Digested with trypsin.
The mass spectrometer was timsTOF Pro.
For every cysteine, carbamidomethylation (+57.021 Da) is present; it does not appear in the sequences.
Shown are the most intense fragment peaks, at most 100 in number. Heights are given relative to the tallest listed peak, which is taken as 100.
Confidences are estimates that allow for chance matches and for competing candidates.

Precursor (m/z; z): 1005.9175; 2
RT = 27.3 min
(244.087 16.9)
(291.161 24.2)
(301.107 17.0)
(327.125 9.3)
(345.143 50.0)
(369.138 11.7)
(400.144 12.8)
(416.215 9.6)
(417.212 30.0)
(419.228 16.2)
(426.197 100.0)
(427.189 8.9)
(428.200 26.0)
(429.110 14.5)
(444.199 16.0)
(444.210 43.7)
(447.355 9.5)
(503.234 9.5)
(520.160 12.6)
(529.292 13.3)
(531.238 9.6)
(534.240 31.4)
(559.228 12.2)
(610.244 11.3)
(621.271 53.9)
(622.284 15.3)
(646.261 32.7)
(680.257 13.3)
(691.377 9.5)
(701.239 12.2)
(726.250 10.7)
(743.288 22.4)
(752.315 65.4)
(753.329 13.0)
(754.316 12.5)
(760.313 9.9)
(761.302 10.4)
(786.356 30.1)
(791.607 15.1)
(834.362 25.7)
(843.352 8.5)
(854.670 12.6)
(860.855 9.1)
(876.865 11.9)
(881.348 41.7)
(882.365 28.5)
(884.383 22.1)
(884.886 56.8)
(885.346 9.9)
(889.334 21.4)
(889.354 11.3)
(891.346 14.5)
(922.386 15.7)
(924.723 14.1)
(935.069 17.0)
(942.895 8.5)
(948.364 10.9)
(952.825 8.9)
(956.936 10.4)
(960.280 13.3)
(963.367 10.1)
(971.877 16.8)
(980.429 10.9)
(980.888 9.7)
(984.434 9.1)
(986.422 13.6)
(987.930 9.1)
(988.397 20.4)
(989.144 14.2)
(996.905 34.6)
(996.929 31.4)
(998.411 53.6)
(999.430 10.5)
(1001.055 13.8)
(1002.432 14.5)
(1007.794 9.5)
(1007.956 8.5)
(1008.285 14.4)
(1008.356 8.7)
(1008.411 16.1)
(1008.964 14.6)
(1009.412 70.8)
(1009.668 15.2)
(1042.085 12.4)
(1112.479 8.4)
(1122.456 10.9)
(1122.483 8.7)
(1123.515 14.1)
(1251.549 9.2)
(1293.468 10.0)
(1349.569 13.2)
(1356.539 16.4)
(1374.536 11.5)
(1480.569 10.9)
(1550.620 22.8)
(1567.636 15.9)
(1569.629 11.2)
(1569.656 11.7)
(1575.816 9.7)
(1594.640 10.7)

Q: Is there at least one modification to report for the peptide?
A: No, nothing to report.

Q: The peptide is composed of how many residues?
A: Its length is 18 residues.

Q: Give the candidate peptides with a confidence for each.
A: DQTVSDNELQEMSDQGSK
ID confidence: confident

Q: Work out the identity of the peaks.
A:
b2	244.087
y3	291.161
b3-H2O	327.125
b3	345.143
a4	416.215
y4	419.228
b4-H2O	426.197
b4-NH3	427.189
b4	444.210
b5	531.238
y5	534.240
y6	621.271
b6	646.261
b7-NH3	743.288
y7	752.315
b7	760.313
y8	881.348
y16^2+	884.383
b8	889.354
b9-H2O	984.434
p-H2O^2+	996.929
b9	1002.432
y9	1009.412
b10-H2O	1112.479
y10	1122.483
y11	1251.549
y14-NH3	1550.620
y14	1567.636

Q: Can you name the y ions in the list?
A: y3, y4, y5, y6, y7, y8, y9, y10, y11, y14 and y16.

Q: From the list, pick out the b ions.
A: b2, b3, b4, b5, b6, b7, b8 and b9.